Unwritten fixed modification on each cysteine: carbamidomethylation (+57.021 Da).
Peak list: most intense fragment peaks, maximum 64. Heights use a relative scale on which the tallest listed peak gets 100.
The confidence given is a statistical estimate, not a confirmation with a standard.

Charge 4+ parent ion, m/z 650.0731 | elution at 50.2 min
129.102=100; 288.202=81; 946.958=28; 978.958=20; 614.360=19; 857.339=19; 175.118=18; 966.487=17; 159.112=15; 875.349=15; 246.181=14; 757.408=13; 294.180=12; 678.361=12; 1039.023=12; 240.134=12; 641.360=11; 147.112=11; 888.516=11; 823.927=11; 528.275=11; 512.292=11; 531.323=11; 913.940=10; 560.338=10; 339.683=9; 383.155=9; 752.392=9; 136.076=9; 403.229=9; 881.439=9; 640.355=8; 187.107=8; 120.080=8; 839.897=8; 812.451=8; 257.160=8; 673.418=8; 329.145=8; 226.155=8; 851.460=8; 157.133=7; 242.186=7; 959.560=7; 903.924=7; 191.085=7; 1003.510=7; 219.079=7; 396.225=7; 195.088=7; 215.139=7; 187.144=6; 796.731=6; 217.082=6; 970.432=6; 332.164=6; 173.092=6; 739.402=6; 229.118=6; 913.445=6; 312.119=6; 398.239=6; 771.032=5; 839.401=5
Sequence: KQEAAIMDYNRDIEEIM(ox)KDIR, 99%
Modifications: oxidation on M17
Monoisotopic mass: 2596.2625 Da
Precursor error: +0.3 ppm
Bonds covered: 11 of 20
Protein: Laminin subunit gamma-1 (LAMC1, P11047)
Position in protein: 1567-1587
Marked peaks: 175.118 y1, 288.202 y2, 403.229 y3, 531.323 y4, 678.361 y5, 339.683 y5^2, 396.225 y6^2, 913.445 y14^2, 978.958 y15^2, 257.160 b2, 528.275 b5, 641.360 b6, 839.401 b14^2, 903.924 b15^2, 614.360 y5-64, 881.439 y14-64^2, 946.958 y15-64^2, 240.134 b2-17, 120.080 b2-18^2, 329.145 int QEA, 136.076 Y immonium, 839.897 b14^2+i, 913.940 y14^2+i

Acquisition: The sample analysed here came from Homo sapiens. Recorded for this sample: clinical group: histologically normal; time: fetal; material: heart; extract: basic reversed-phase peptide fractionation; method: basic reversed-phase fractionation, LTQ Orbitrap Elite; fraction: 03. Proteins were cut into peptides with trypsin. Spectra were acquired by HCD fragmentation.